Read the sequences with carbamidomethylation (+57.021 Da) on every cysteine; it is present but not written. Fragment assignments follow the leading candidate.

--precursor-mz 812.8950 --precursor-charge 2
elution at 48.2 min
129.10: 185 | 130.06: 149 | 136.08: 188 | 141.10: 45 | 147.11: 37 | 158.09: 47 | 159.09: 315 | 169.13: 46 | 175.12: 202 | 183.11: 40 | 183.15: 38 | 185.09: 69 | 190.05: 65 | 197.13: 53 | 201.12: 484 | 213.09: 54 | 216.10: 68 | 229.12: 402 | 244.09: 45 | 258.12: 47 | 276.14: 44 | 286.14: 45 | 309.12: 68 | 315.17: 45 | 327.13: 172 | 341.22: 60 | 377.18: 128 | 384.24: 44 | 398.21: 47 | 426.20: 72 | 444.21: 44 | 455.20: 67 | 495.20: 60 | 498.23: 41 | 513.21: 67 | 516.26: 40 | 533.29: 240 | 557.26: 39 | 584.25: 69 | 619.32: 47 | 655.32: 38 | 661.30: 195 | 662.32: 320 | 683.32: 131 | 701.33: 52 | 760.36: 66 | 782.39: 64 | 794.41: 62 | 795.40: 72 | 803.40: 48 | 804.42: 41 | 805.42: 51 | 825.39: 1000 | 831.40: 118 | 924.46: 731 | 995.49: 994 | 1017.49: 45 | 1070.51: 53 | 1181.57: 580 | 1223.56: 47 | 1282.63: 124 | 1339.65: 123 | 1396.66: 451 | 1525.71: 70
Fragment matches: y3 +PNF 377.18; y4 +R 533.29; y5 +E 662.32; y6 +Y 825.39; y7 +V 924.46; y8 +A 995.49; y9 +W 1181.57; y10 +T 1282.63; y11 +G 1339.65; y12 +G 1396.66; y13 +E 1525.71; b2 +VE 229.12; b3 +G 286.14; b5 +GT 444.21; b7 +WA 701.33; y4-NH3 516.26; b5-H2O 426.20; b7-H2O 683.32; b8-H2O 782.39; a2 201.12; GGT internal 216.10; EGG internal 244.09; WA internal 258.12; imm Y 136.08; imm W 159.09
Putative peptide: VEGGTWAVYERPNF
Assignment confidence: very high
Calculated mass: 1623.7682 Da
Organism: Homo sapiens
Observed mass: 1623.775 Da
Cleavage: one end was not made by the enzyme
Residues whose order the peaks leave open: P12-F14

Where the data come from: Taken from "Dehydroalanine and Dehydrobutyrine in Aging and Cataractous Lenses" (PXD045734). The sample was taken from Homo sapiens. Lens regions homogenized and split into water-soluble, urea-soluble and urea-insoluble fractions; reduced, alkylated, trypsin-digested, STAGE-tip cleaned; nanoLC C18 90-min gradient, Q Exactive Plus, data-dependent HCD MS/MS. The sample: material: lens fiber cells; extract: urea-insoluble fraction; lens region: outer nucleus. Digestion was done with trypsin. Ion dissociation was performed by HCD.